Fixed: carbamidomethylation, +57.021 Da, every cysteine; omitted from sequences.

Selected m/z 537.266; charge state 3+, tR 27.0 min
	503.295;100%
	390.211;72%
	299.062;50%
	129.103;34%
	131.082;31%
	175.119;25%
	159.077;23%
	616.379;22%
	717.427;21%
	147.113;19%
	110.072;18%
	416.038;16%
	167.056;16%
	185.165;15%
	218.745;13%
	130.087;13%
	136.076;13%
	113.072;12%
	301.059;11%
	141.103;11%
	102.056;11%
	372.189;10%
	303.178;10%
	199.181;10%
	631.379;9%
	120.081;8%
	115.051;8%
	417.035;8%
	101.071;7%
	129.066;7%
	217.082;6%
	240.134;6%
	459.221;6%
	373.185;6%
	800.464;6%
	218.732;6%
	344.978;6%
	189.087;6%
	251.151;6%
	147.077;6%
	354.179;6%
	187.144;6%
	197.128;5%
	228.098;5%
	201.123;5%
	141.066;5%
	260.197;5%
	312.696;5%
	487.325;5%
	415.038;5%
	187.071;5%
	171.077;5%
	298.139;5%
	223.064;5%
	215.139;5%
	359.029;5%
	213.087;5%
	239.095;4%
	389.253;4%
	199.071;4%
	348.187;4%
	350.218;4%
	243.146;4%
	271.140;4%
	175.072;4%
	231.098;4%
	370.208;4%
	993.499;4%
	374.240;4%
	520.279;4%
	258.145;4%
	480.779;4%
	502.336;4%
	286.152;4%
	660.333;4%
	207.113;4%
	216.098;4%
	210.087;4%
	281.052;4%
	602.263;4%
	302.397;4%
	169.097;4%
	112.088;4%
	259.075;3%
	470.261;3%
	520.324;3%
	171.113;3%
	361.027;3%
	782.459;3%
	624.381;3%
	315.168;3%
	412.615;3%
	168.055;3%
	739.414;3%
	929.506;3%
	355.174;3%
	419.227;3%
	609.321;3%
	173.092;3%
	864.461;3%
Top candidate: ASSEK[GG]EM[Oxidation]TLISQR
ID confidence: 99%
Elemental formula: C64H112N20O26S; Cleavages seen: 9 of 12; From protein: Zinc finger protein 518A (ZNF518A, Q6AHZ1); Location: 525-537; Species: Homo sapiens; Neutral mass: 1608.776 Da
What each peak is:
ion	m/z
imm(Q)	101.07
imm(E)	102.06
imm(R-NH3)	112.09
a2	131.08
b2-H2O	141.07
b2	159.08
y1	175.12
b3-H2O	228.10
y4-H2O++	243.15
y2-NH3	286.15
y2	303.18
y3-NH3	373.19
y3	390.21
int SEK[GG]	459.22
y4	503.30
y9-H2O++	609.32
y5	616.38
y6	717.43
y7-CH4SO	800.46
y7	864.46
y8-CH4SO	929.51
y8	993.50

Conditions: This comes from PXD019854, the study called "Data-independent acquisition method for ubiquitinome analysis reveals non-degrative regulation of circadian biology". Species of origin: Homo sapiens. The proteins were cleaved with trypsin. Setup: Q Exactive, HCD.